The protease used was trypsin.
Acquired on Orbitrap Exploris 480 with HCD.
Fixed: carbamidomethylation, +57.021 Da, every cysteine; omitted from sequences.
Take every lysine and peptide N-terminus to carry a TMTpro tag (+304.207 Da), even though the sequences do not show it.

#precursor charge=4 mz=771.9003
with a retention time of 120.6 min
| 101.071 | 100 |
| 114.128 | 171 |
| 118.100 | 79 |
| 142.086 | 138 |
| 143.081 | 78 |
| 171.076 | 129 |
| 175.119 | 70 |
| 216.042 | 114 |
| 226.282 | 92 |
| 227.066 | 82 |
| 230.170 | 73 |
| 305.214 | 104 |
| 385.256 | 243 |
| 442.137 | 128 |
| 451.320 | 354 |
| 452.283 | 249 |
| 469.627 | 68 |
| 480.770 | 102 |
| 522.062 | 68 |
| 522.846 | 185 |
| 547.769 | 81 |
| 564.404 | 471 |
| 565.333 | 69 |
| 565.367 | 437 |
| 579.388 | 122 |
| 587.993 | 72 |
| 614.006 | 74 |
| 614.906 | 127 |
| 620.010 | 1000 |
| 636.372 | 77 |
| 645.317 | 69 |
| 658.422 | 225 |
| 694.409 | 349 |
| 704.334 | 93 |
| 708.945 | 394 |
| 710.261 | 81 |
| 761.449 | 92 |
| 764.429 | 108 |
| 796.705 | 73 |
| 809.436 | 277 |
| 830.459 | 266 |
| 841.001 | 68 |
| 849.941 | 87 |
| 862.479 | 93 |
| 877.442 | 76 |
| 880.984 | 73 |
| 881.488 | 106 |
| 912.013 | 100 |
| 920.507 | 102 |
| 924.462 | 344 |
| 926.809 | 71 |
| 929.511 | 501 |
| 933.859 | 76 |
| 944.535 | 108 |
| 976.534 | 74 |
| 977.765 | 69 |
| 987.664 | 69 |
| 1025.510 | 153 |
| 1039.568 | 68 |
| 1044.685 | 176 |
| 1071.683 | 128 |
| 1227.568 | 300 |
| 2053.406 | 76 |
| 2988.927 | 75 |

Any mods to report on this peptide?
Yes. Modification(s): phosphorylation on Y11.

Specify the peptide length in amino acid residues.
Number of residues: 22.

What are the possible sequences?
FLEDDTSDPTY[+79.9663]TSALGGKIPIR - 98%

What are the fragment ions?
{"y1": 175.12, "y3": 385.26, "y6": 987.66, "y7": 1044.69, "y7^2": 522.85, "y8^2": 579.39, "y9^2": 614.91, "y10^2": 658.42, "y11^2": 708.95, "y12^2": 830.46, "y13^2": 880.98, "y14^2": 929.51, "y14^3": 620.01, "b1": 452.28, "b2": 565.37, "b3": 694.41, "b4": 809.44, "b5": 924.46, "b6": 1025.51, "b8": 1227.57, "y14-18^2": 920.51, "PTY[+79.9663] internal": 442.14, "immonium Y(ph)": 216.04, "cleaved tag": 305.21, "y13^2 13C": 881.49}